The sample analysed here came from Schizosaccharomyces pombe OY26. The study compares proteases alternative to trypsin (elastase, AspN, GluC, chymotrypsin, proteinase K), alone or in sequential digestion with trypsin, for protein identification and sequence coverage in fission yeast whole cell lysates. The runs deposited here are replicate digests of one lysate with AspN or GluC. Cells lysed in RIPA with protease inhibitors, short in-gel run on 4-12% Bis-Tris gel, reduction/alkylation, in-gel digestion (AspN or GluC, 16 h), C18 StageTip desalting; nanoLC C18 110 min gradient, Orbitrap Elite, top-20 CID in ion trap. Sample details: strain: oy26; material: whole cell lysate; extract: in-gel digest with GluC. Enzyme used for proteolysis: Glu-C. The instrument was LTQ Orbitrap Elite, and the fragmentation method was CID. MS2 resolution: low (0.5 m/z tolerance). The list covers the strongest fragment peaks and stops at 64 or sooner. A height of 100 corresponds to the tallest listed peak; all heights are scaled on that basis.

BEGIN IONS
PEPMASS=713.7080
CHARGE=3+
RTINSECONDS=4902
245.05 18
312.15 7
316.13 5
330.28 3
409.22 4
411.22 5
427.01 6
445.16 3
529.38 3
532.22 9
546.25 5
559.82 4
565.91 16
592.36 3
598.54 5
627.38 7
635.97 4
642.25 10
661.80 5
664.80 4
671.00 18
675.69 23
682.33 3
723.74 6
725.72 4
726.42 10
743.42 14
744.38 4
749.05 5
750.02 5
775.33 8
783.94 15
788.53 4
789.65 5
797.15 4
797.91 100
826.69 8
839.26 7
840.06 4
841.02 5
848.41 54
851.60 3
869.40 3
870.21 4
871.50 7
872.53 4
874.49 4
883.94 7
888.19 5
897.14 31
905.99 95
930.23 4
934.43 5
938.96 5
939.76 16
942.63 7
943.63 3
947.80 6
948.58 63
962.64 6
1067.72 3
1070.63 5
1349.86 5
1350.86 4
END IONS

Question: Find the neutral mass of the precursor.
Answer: The calculation (m/z − 1.00728) × 3 returns 2138.102 Da.

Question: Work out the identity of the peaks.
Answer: 245.05: y2, 529.38: y4, 642.25: y5, 743.42: y6, 871.50: y7, 942.63: y8, 1070.63: y9, 592.36: y10^2+, 749.05: y13^2+, 797.91: y14^2+, 532.22: y14^3+, 848.41: y15^2+, 565.91: y15^3+, 671.00: y18^3+, 330.28: b3, 445.16: b4, 546.25: b5, 726.42: y6-NH3, 312.15: b3-H2O, 744.38: y6 isotope, 872.53: y7 isotope, 943.63: y8 isotope

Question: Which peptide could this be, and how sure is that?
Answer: [Acetyl]-SSIDTPANKLQAKTLFHPE, confident

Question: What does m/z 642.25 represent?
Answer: For m/z 642.25, the assignment is y5: the last 5 residues (LFHPE), charge 1+.

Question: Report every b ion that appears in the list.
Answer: b3, b4 and b5.

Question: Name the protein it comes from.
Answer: Probable phosphoadenosine phosphosulfate reductase (met16, Q10270), residues 2 to 20.

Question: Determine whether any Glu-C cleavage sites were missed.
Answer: Missed cleavages: none.